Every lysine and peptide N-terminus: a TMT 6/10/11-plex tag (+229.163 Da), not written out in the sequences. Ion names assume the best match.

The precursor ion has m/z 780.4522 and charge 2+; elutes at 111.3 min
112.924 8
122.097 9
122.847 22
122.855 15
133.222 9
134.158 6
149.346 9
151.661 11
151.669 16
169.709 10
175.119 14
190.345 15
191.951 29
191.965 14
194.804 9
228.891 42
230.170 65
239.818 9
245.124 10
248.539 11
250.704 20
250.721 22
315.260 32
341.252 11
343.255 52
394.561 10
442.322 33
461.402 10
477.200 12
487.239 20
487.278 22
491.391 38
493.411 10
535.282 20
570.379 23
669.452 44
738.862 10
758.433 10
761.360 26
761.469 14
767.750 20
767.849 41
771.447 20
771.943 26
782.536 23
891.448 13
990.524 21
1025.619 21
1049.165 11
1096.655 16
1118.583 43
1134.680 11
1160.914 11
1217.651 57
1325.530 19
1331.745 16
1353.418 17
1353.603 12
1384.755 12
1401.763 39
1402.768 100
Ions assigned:
y1: 175.119
whole tag: 230.170
y2-NH3: 245.124
a1: 315.260
b1: 343.255
b2: 442.322
y5: 535.282
b3: 570.379
b4: 669.452
precursor-H2O(2+): 771.447
precursor-NH3(2+): 771.943
b5: 782.536
y8: 891.448
y9: 990.524
b7: 1025.619
b8: 1096.655
y10: 1118.583
y11: 1217.651
Leading candidate: LVQVINEATTSR (prob. 99%)
Modified residues: only the fixed ones
Monoisotopic mass: 1558.8882 Da
Precursor error: +1.1 ppm
Bond coverage: 8 of 11
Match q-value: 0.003
Order not fixed by the main ion series: N6-E7, T9-S11

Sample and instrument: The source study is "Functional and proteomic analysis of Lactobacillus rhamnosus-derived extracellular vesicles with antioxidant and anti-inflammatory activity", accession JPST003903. The analysed material came from Lacticaseibacillus rhamnosus. Proteins were subjected to digestion with trypsin. Acquired with HCD fragmentation.